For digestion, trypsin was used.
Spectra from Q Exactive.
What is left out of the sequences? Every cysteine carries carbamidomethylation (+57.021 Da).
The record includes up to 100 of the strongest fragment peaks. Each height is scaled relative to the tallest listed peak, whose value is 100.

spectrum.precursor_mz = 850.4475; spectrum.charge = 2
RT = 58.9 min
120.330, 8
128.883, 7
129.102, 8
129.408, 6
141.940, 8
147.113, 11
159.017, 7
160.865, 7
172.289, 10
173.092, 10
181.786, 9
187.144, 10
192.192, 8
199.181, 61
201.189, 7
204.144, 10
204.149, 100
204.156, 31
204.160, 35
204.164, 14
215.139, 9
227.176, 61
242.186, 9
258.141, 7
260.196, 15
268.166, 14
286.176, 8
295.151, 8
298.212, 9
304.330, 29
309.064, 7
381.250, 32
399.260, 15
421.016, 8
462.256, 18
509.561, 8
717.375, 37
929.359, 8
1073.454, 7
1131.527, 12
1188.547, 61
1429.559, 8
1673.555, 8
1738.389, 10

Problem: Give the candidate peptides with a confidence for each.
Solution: LLATLGGNENPSASDIK
Estimated probability: 0.99

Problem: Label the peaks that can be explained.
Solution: 129.102 -> y1-H2O+, 147.113 -> y1+, 173.092 -> internal AT, 187.144 -> internal TL-CO, 199.181 -> a2+, 215.139 -> internal TL, 227.176 -> b2+, 242.186 -> y2-H2O+, 260.196 -> y2+, 268.166 -> internal LAT-H2O, 286.176 -> internal LAT, 298.212 -> b3+, 381.250 -> b4-H2O+, 399.260 -> b4+, 462.256 -> y4+, 717.375 -> y7+, 1131.527 -> y11+, 1188.547 -> y12+

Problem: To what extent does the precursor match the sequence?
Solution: The deviation from the calculated m/z of 850.4467 is +1.0 ppm.

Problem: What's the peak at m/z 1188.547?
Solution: m/z 1188.547 is identified as y12+, representing the last 12 residues (GGNENPSASDIK), charge 1+.